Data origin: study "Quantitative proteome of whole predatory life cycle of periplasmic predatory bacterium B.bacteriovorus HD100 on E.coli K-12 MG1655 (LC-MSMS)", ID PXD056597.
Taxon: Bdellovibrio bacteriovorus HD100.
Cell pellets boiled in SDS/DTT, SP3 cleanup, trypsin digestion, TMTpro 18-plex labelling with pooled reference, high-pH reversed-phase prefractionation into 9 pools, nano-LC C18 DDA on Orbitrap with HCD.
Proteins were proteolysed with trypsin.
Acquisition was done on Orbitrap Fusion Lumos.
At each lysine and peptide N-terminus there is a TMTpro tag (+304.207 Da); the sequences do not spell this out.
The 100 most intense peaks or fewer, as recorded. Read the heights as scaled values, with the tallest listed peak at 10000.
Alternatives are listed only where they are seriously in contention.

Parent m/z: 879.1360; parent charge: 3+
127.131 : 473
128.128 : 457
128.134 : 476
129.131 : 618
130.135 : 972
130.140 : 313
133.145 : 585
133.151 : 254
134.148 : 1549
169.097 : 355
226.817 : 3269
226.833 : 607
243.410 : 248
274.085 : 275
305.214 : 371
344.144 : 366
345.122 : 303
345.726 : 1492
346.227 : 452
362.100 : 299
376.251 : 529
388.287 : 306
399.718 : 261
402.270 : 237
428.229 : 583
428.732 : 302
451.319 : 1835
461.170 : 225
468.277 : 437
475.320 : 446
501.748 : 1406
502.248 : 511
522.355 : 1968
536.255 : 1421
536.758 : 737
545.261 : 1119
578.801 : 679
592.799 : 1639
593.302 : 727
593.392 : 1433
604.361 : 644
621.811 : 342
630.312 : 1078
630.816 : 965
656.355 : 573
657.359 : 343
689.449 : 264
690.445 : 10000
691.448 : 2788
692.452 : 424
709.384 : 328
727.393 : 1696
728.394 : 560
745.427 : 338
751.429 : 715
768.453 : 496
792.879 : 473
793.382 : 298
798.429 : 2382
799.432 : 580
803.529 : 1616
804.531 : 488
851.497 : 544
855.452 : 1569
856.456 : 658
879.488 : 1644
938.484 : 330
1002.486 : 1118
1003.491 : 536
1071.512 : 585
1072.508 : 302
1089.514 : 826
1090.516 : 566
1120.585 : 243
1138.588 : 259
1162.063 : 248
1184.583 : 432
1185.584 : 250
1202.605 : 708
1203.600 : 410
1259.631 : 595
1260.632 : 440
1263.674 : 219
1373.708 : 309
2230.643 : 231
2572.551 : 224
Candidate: YSTAAGM(ox)SIGIDDMVIPAAK
Match probability: 99%
Alternatives: none found
Modifications: oxidation on M7
Theoretical neutral mass: 2634.3894 Da
Cleavages seen: 14 of 19
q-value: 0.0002
Organism: Bdellovibrio bacteriovorus
Residues whose order the peaks leave open: S2-T3, I11-V15
Peak assignments: 690.445 y4, 691.448 y4 isotope, 798.429 b5, 522.355 y2, 451.319 y1, 727.393 b4, 803.529 y5, 855.452 b6, 134.148 tag reporter, 345.726 y4 2+, 593.392 y3, 1002.486 b7, 130.135 tag reporter, 1089.514 b8, 1202.605 b9, 856.456 b6 isotope, 129.131 tag reporter, 1259.631 b10, 133.145 tag reporter, 1071.512 b8-H2O, 799.432 b5 isotope, 656.355 b3, 1090.516 b8 isotope, 728.394 b4 isotope, 1003.491 b7 isotope, 804.531 y5 isotope, 128.134 tag reporter, 127.131 tag reporter, 128.128 tag reporter, 346.227 y4 2+ isotope, 1260.632 b10 isotope, 468.277 b1, 1184.583 b9-H2O, 692.452 y4 2nd isotope, 1203.600 b9 isotope, 305.214 intact tag, 344.144 int. IDD, 169.097 int. PA, 657.359 b3 isotope, 938.484 b7-CH4SO, 709.384 b4-H2O, 130.140 tag reporter, 1072.508 b8-H2O isotope, 362.100 int. DDM, 133.151 tag reporter, 1185.584 b9-H2O isotope, 402.270 y5 2+, 461.170 int. DDMV